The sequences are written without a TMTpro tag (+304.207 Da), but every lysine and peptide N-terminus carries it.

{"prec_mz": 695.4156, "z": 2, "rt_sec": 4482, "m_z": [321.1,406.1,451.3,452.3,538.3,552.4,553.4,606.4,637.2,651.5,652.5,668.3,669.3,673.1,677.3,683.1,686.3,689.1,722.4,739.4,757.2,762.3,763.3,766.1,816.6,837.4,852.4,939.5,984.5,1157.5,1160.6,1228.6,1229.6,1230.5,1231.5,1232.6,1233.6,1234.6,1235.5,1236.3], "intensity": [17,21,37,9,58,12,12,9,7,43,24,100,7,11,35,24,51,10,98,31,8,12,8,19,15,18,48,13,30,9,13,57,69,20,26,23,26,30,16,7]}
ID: TFDAISK (99%)
Modifications: only the fixed ones
Elemental formula: C51[13C]14H106N10[15N]4O18
Theoretical neutral mass: 1388.8161 Da
Precursor error: +0.4 ppm
Intensity explained: 54%
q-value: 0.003
Termini: one end was not made by the enzyme
What each peak is: b1+ = 406.1; y1+ = 451.3; y1+ isotope = 452.3; y2+ = 538.3; y3+ = 651.5; y3+ isotope = 652.5; b3+ = 668.3; b3+ isotope = 669.3; prec-H2O++ = 686.3; y4+ = 722.4; b4+ = 739.4; y5+ = 837.4; b5+ = 852.4; b6+ = 939.5; y6+ = 984.5

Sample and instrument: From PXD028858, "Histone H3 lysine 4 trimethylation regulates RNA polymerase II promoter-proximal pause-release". Species sampled: Mus musculus. Conditions of this sample: strain: E14 embryonic stem cells, DPY30-mAID; material: cells; extract: immunoprecipitate; mixed conditions: vehicle (DMSO) 0 h and auxin 8 h; anti-RNA polymerase II and IgG control pull-downs. Enzymatic digestion was performed using trypsin. Tandem mass spectra were obtained on Orbitrap Fusion Lumos by means of CID fragmentation. Expect fragment mass errors of up to 0.5 m/z.